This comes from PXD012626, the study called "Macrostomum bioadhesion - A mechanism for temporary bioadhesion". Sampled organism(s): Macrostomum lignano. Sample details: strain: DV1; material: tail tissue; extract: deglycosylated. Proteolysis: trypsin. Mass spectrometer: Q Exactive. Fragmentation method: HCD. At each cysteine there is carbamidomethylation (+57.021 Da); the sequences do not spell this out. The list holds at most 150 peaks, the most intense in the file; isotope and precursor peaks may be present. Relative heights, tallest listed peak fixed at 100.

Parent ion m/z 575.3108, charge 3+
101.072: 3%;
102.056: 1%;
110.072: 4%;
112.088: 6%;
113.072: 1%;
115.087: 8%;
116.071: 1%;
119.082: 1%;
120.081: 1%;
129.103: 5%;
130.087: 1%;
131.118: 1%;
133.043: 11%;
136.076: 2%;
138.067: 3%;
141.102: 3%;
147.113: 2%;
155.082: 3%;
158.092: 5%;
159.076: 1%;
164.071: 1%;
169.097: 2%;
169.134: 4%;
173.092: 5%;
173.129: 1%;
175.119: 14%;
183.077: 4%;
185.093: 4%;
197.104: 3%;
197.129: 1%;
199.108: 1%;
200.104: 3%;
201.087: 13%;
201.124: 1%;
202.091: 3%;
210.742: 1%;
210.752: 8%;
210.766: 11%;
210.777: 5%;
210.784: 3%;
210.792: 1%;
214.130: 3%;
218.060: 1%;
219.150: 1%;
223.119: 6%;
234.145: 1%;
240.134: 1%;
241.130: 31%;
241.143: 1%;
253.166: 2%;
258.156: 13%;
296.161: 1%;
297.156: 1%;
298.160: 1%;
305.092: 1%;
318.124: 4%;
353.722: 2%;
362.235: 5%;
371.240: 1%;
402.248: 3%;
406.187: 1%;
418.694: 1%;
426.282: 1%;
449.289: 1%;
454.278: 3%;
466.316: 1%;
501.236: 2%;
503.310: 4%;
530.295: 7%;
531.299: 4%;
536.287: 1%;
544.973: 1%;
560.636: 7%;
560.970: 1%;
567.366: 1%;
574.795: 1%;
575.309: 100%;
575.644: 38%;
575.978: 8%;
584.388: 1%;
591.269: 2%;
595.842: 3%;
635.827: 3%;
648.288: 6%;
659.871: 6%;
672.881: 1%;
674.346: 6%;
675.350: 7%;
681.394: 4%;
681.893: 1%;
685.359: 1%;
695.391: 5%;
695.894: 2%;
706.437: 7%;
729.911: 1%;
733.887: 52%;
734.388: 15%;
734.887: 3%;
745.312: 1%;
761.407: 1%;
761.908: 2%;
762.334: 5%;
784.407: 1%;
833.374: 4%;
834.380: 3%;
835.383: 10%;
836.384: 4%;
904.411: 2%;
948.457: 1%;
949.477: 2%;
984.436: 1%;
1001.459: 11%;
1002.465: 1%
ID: TRPVLRPAANGGQACR
Probability: 99%
Elemental formula: C70H122N28O21S
Theoretical neutral mass: 1722.9060 Da
Error: +2.6 ppm
Bonds covered: 14 of 15
Neutral mass: 1722.911 Da
Residues the ladder does not order: T1-R2
Peak annotations: 175.119 y1, 406.187 y3, 591.269 y5, 648.288 y6, 762.334 y7, 833.374 y8, 904.411 y9, 1001.459 y10, 501.236 y10++, 635.827 y12++, 685.359 y13++, 733.887 y14++, 258.156 b2, 454.278 b4, 567.366 b5, 362.235 b6++, 595.842 b12++, 659.871 b13++, 695.391 b14++, 158.092 y1-NH3, 318.124 y2-NH3, 745.312 y7-NH3, 984.436 y10-NH3, 241.130 b2-NH3, 706.437 b6-NH3, 353.722 b6-NH3++, 402.248 b7-NH3++, 426.282 a4, 575.309 precursor+++, 141.102 internal-PA-CO, 169.097 internal-PA, 169.134 internal-PV-CO, 197.129 internal-PV, 200.104 internal-QA, 240.134 internal-PAA, 466.316 internal-RPVL, 101.072 imm Q, 112.088 imm R-NH3, 133.043 imm C(cam), 575.644 precursor+++ M+1, 575.978 precursor+++ M+2, 695.894 b14++ M+1, 734.388 y14++ M+1, 734.887 y14++ M+2, 834.380 y8 M+1, 1002.465 y10 M+1